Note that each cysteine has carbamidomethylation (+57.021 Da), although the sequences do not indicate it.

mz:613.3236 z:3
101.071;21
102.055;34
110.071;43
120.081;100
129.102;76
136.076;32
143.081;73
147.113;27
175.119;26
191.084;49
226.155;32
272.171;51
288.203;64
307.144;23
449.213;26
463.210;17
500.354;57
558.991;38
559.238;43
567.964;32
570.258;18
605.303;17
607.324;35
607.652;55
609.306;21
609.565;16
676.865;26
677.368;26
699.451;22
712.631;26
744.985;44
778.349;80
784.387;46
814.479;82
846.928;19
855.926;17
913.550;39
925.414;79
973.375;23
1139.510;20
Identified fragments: {"y1 +K": 147.11, "y4 +PKK": 500.35, "y6 +AQ": 699.45, "y7 +D": 814.48, "y8 +V": 913.55, "b6": 778.35, "b7 +F": 925.41, "b7 2+": 463.21, "b9 +VD": 1139.51, "b9 2+": 570.26, "y1-H2O": 129.10, "precursor-H2O 3+": 607.32, "precursor-NH3 3+": 607.65, "internal-PK": 226.16, "Imm-Q": 101.07, "Imm-E": 102.06, "Imm-F": 120.08, "Imm-Y": 136.08}
Best candidate: NQRESYFVDAQPKKK
Assignment confidence: 0.90
Other candidates: none found
Modifications: none | Calculated mass: 1836.9482 Da | Precursor error: +0.4 ppm | Intensity explained: 52% | Backbone bonds with an ion: 6 of 14 | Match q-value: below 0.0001 | Neutral mass: 1836.949 Da

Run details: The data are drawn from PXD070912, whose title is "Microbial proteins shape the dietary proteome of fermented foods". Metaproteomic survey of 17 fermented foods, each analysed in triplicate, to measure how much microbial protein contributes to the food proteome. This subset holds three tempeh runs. Sample details: material: tempeh; extract: SDS lysate, S-Trap tryptic peptides. The proteins underwent trypsin digestion. Instrument: Orbitrap Exploris 480 (fragmentation by HCD).